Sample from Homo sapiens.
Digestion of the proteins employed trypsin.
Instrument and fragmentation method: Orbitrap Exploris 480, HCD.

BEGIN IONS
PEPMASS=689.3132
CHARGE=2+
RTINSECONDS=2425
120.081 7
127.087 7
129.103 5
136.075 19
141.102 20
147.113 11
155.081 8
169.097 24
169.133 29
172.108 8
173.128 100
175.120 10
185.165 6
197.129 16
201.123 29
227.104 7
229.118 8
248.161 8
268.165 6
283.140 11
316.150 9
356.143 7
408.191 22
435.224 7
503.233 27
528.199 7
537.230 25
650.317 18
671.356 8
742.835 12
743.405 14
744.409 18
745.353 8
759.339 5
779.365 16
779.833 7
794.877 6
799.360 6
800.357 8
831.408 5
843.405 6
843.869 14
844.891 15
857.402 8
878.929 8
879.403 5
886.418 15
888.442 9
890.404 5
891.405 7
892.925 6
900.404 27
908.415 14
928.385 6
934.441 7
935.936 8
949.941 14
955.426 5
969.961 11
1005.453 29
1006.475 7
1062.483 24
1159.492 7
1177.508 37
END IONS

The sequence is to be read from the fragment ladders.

Precursor at m/z 689.3132 and 2+, hence neutral mass 1376.612 Da.

The y series is read from the C-terminus and starts from water plus a proton (19.018):
y1 147.113: +128.095 = K
y2 248.161: +101.048 = T
y3 408.191: +160.030 = C(+57.02)
y4 537.230: +129.039 = E
y5 650.317: +113.087 = L/I
y6 779.365: +129.048 = E
y7 908.415: +129.050 = E
y8 1005.453: +97.038 = P
y9 1062.483: +57.030 = G
y10 1177.508: +115.025 = D
Delta (MH+ - last y): 200.11 = a gap, perhaps L/I + S, or T + V

b series | from N-terminus | start H+ (1.007):
b2 201.123: +200.116 = a gap, perhaps L/I + S, or T + V
b3 316.150: +115.027 = D

Putting the steps together: <gap 200.116>DGPEELEC(cam)TK. This is not a full sequence. L = Leu or Ile.

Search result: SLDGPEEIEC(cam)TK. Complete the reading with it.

SL weighs 200.116, for the gap of 200.116.
The peptide's calculated mass is 1376.613 Da.

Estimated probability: 0.99
Matched peaks: 147.113 = y1 | 248.161 = y2 | 408.191 = y3 | 537.230 = y4 | 650.317 = y5 | 779.365 = y6 | 908.415 = y7 | 1005.453 = y8 | 503.233 = y8^2 | 1062.483 = y9 | 1177.508 = y10 | 201.123 = b2 | 316.150 = b3 | 129.103 = y1-H2O | 890.404 = y7-H2O | 1159.492 = y10-H2O | 173.128 = a2 | 127.087 = GP-CO internal | 155.081 = GP internal | 227.104 = PE internal | 229.118 = LD internal | 356.143 = PEE internal